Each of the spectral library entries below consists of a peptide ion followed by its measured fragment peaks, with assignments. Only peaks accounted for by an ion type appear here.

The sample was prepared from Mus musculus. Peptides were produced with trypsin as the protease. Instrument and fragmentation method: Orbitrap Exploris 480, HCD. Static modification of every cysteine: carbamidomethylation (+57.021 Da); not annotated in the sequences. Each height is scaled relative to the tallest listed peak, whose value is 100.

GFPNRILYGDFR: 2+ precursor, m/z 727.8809
112.087 2 imm. R-17
120.081 8 imm. F
136.076 1 imm. Y
158.092 2 y1-17
175.119 11 y1
177.102 9 a2
205.097 1 b2
212.102 2 int(PN)
305.160 5 y2-17
322.187 100 y2
494.234 2 y4
572.295 4 b5
617.322 8 y10-17^2+
625.835 4 y10^2+
640.266 1 y5-17
718.873 2 precursor-18^2+
719.370 3 precursor-17^2+
798.459 2 b7
883.467 6 y7
933.532 1 a8
961.525 1 b8
1018.542 1 b9
1022.548 2 y8-17
1116.540 1 b10-17
1133.574 61 b10
1136.579 2 y9-17
1233.637 6 y10-17
1280.635 1 b11
Est. probability: 99%

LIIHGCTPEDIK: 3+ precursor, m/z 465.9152
102.054 7 imm. E
110.071 67 imm. H
129.102 66 y1-18
130.086 37 y1-17
147.113 84 y1
195.087 11 int(HG)
199.180 100 a2
218.059 7 int(GC)
223.156 20 int(IH-28)
227.176 19 b2
242.188 11 y2-18
251.150 72 int(IH)
260.196 81 y2
301.164 8 y5^2+
308.172 14 int(IHG)
342.129 71 int(PED)
364.234 15 int(IIH)
375.225 14 y3
421.259 8 int(IIHG)
443.176 7 int(TPED)
456.166 9 int(HGCT)
460.234 8 precursor-17^3+
528.743 71 y9^2+
585.282 12 y10^2+
601.318 57 y5
641.836 7 y11^2+
702.375 14 y6
862.410 9 y7
919.420 56 y8
1056.471 13 y9
Est. probability: 99%

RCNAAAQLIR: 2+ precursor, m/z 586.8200
101.071 5 imm. Q
112.087 9 imm. R-17
157.109 9 y1-18
158.092 7 y1-17
175.119 50 y1
271.176 8 y2-17
287.133 3 b5^2+
300.111 2 b2-17
314.137 3 b6-17^2+
322.650 9 b6^2+
384.263 3 y3-17
386.681 5 b7^2+
443.226 3 b8^2+
502.213 3 b4
573.258 10 b5
577.811 5 precursor-18^2+
578.306 100 precursor-17^2+
600.384 5 y5
616.298 4 a6
627.268 3 b6-17
644.291 12 b6
671.415 6 y6
742.458 6 y7
744.357 3 a7
755.327 8 b7-17
772.352 29 b7
856.503 11 y8
857.447 12 a8
868.411 8 b8-17
885.435 17 b8
970.530 15 a9
981.491 2 b9-17
998.521 12 b9
1016.531 21 y9
Est. probability: 99%